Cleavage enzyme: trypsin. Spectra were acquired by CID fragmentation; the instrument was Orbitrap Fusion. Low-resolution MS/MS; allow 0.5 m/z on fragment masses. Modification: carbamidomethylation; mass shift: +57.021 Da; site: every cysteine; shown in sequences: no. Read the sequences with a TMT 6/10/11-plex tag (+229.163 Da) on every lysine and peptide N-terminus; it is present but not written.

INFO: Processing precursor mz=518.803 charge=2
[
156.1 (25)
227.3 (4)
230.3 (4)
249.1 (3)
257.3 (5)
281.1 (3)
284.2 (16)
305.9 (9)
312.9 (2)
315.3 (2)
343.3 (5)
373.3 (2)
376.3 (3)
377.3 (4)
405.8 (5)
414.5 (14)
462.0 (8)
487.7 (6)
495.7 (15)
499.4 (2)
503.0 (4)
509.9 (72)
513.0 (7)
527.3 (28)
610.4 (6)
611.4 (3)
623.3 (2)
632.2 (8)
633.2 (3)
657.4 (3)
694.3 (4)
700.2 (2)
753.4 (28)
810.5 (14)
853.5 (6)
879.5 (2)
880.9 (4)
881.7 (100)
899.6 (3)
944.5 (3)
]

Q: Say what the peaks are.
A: 156.1 [y1 +H], 227.3 [y2 +A], 284.2 [y3 +G], 623.3 [y6 +LPE], 694.3 [y7 +A], 343.3 [b1 +L], 414.5 [b2 +A], 527.3 [b3 +L], 753.4 [b5 +PE], 810.5 [b6 +G], 881.7 [b7 +A], 315.3 [a1], 499.4 [a3], 853.5 [a7], 509.9 [precursor-H2O 2+]

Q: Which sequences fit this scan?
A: LALPEGAH, probability 99%